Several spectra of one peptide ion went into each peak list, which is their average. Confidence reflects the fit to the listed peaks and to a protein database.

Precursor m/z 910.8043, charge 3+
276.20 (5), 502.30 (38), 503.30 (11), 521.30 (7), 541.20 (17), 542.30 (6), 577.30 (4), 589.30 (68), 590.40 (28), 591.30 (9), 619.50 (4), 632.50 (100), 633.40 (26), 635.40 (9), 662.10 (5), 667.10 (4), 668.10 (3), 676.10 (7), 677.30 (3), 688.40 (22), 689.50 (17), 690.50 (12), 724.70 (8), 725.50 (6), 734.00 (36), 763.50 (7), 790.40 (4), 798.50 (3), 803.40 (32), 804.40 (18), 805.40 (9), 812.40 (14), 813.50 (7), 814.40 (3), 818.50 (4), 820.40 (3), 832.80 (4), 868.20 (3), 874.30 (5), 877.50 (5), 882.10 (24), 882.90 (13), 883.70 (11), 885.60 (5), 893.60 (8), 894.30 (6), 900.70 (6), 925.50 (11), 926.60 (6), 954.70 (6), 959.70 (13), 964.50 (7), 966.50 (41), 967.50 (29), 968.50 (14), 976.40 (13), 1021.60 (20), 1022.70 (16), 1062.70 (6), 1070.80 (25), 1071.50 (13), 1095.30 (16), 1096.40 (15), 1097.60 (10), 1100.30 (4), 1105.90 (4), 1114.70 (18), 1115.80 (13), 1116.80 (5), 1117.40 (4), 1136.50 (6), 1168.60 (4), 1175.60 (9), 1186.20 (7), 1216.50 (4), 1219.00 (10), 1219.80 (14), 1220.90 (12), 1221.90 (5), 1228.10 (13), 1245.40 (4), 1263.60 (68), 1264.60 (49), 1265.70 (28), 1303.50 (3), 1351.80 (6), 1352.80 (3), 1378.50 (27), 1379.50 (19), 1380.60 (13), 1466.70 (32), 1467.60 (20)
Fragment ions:
276.20	y2 +TR
502.30	y4 +PE
589.30	y5 +S
688.40	y6 +V
803.40	y7 +D
966.50	y8 +Y
1263.60	y11 +PAE
632.50	y11^2
818.50	b16^2
964.50	b18^2 +EY
1071.50	b20^2 +DV
1228.10	b23^2 +SPE
1062.70	b20-H2O^2
503.30	y4 13C
590.40	y5 13C
804.40	y7 13C
967.50	y8 13C
1264.60	y11 13C
Peptide matches:
1. YKPAPLATLPSTLNPAEYDVSPETR 0.90
Modified residues: none
Molecular formula: C123H192N30O40
Bond coverage: 8 of 24
Stretches of unproven order: Y1-N14, P15-A16, P22-E23, T24-R25

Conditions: Sample organism: Rattus norvegicus. Fragmentation by CID. Fragments were measured at unit resolution, so match them within 0.5 m/z.